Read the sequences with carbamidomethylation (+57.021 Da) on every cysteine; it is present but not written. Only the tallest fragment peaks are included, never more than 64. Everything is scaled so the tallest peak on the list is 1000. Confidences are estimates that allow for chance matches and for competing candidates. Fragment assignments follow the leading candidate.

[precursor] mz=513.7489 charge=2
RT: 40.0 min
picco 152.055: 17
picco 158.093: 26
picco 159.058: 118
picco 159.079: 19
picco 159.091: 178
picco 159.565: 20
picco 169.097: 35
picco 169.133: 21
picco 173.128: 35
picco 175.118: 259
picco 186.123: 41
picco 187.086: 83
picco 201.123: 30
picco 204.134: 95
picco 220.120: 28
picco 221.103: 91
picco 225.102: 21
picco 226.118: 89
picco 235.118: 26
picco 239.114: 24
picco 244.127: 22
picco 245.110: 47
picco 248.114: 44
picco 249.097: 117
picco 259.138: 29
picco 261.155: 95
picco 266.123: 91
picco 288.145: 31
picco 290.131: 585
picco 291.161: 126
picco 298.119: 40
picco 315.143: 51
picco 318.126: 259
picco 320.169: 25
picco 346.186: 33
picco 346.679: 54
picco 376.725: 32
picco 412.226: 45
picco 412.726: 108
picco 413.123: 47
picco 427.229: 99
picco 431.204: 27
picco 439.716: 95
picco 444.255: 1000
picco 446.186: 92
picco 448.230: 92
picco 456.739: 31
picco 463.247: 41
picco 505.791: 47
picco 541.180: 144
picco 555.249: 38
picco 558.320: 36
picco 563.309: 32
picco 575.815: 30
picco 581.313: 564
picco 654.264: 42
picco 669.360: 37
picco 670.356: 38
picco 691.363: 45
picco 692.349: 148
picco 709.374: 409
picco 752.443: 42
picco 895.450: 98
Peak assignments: 175.118 is y1 +R | 444.255 is y4 +PAT | 581.313 is y5 +H | 291.161 is y5 2+ | 709.374 is y6 +Q | 895.450 is y7 +W | 448.230 is y7 2+ | 318.126 is b2 +MW | 446.186 is b3 +Q | 158.093 is y1-NH3 | 259.138 is y2-NH3 | 427.229 is y4-NH3 | 563.309 is y5-H2O | 691.363 is y6-H2O | 692.349 is y6-NH3 | 346.186 is y6-H2O 2+ | 346.679 is y6-NH3 2+ | 439.716 is y7-NH3 2+ | 290.131 is a2 | 169.097 is int PA | 235.118 is int HP | 266.123 is int QH | 315.143 is int WQ | 159.091 is immonium W
Putative peptide: MWQHPATR - confident
Modified residues: none
Molecular formula: C45H67N15O11S
Calculated monoisotopic mass: 1025.4865 Da
Error: -3.2 ppm
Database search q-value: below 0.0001
Protein: Coenzyme A biosynthesis bifunctional protein CoaBC (coaBC, Q5LWD4)
Protein's organism: Ruegeria pomeroyi
Observed mass: 1025.483 Da

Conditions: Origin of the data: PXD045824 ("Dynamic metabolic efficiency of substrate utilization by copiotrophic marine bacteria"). The study's record names Alteromonas macleodii and Ruegeria pomeroyi DSS-3. The sample: strain: DSS-3; material: cells; medium: acetate. Digestion: trypsin. Spectra from Orbitrap Fusion.